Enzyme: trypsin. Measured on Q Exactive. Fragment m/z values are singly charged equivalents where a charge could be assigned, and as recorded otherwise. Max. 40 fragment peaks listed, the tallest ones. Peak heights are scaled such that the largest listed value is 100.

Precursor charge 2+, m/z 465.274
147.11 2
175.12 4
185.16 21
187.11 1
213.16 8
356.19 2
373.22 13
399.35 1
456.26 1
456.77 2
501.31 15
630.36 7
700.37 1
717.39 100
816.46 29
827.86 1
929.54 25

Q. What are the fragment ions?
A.
y1 175.12
y3 373.22
y4 501.31
y5 630.36
y6 717.39
y7 816.46
b2 213.16
y3-NH3 356.19
y6-NH3 700.37
a2 185.16
prec-H2O 2+ 456.26
prec 929.54
int(VS) 187.11

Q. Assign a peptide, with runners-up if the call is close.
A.
1. IVSEKPTR 99%

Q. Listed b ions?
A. b2.

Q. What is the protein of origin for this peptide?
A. Coiled-coil domain-containing protein 9B (CCDC9B, Q6ZUT6), residues 177 to 184.

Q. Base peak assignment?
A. m/z 717.39: y6, the last 6 residues (SEKPTR), charge 1+.